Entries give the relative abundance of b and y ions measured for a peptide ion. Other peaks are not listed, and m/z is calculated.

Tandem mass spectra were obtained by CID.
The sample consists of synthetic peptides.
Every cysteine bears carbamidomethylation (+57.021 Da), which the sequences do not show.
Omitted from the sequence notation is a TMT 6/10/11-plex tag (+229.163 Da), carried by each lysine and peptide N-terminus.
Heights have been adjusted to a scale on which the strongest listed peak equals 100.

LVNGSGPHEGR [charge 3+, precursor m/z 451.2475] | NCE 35
• 175.119; 5.0 (y1)
• 232.140; 52.5 (y2)
• 249.625; 47.5 (y4(2+))
• 298.151; 85.0 (y5(2+))
• 326.662; 65.0 (y6(2+))
• 343.254; 35.0 (b1)
• 361.183; 100.0 (y3)
• 370.178; 42.5 (y7(2+))
• 398.688; 17.5 (y8(2+))
• 496.280; 25.0 (b8(2+))
• 498.242; 52.5 (y4)
• 505.244; 10.0 (y10(2+))
• 556.366; 27.5 (b3)
• 560.801; 52.5 (b9(2+))
• 589.312; 12.5 (b10(2+))
• 595.295; 60.0 (y5)
• 613.387; 50.0 (b4)
• 652.316; 47.5 (y6)
• 700.419; 32.5 (b5)
• 739.348; 17.5 (y7)
• 757.441; 47.5 (b6)
• 796.370; 5.0 (y8)
• 910.413; 2.5 (y9)

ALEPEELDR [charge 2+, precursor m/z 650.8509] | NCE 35
• 290.146; 1.0 (y2)
• 301.207; 16.0 (b1)
• 403.230; 23.0 (y3)
• 414.291; 17.0 (b2)
• 532.273; 38.0 (y4)
• 543.334; 100.0 (b3)
• 640.387; 2.0 (b4)
• 758.368; 79.0 (y6)
• 769.429; 37.0 (b5)
• 887.411; 13.0 (y7)
• 898.472; 42.0 (b6)
• 1000.495; 21.0 (y8)
• 1011.556; 12.0 (b7)
• 1126.583; 70.0 (b8)

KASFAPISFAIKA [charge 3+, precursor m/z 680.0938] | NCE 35
• 280.702; 3.2 (y3(2+))
• 294.218; 1.6 (b1(2+))
• 329.736; 4.8 (b2(2+))
• 373.252; 20.6 (b3(2+))
• 433.271; 33.3 (y6(2+))
• 446.786; 36.5 (b4(2+))
• 447.313; 63.5 (y2)
• 482.305; 82.6 (b5(2+))
• 530.831; 27.0 (b6(2+))
• 538.339; 9.5 (y8(2+))
• 560.397; 50.8 (y3)
• 573.858; 22.2 (y9(2+))
• 587.428; 93.6 (b1)
• 630.889; 54.0 (b8(2+))
• 631.434; 90.5 (y4)
• 658.465; 3.2 (b2)
• 690.908; 11.1 (y11(2+))
• 704.424; 28.6 (b9(2+))
• 726.427; 1.6 (y12(2+))
• 739.942; 100.0 (b10(2+))
• 745.497; 3.2 (b3)
• 778.502; 39.7 (y5)
• 796.484; 27.0 (b11(2+))
• 865.534; 65.1 (y6)
• 892.566; 12.7 (b4)
• 963.603; 46.0 (b5)
• 978.619; 7.9 (y7)
• 1075.671; 34.9 (y8)
• 1146.708; 4.8 (y9)
• 1173.740; 3.2 (b7)
• 1260.772; 1.6 (b8)